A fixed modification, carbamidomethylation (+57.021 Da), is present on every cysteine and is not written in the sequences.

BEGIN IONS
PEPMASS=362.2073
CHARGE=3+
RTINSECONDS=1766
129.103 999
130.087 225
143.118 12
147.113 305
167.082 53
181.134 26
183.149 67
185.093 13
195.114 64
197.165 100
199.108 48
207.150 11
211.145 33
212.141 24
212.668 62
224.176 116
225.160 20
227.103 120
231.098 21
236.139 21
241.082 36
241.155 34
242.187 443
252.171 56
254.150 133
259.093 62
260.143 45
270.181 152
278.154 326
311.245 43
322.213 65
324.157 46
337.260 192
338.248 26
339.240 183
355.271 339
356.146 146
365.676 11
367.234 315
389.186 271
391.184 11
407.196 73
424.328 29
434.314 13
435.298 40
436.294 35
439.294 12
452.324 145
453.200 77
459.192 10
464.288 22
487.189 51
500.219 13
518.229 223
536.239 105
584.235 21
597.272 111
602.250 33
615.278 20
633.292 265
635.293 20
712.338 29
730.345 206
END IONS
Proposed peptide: LKIPPEEMK - 99%
Theoretical neutral mass: 1083.5998 Da
Mass error: +0.2 ppm
Intensity explained: 80%
Bond coverage: 7 of 8
From protein: Cytoplasmic dynein 1 light intermediate chain 1 (DYNC1LI1, Q9Y6G9)
Neutral mass: 1083.600 Da
Fragment matches: y1 at 147.113, y2 at 278.154, y3 at 407.196, y4 at 536.239, y5 at 633.292, y6 at 730.345, y6++ at 365.676, b2 at 242.187, b3 at 355.271, b4 at 452.324, y1-H2O at 129.103, y1-NH3 at 130.087, y2-H2O at 260.143, y3-H2O at 389.186, y4-H2O at 518.229, y5-H2O at 615.278, y6-H2O at 712.338, b2-H2O at 224.176, b2-NH3 at 225.160, b3-H2O at 337.260, b3-NH3 at 338.248, b4-H2O at 434.314, b4-NH3 at 435.298, a4 at 424.328, int IP-CO at 183.149, int PP at 195.114, int PE-CO at 199.108, int IP at 211.145, int PE at 227.103, int EE-CO at 231.098, int EE-H2O at 241.082, int EE at 259.093, int PPE at 324.157, int KIP at 339.240, int PEE at 356.146, int KIPP at 436.294, int PPEE at 453.200, int PEEM at 487.189, int PPEEM at 584.235

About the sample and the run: This sample is of Homo sapiens origin. Digest: trypsin. Peptides were fragmented with HCD.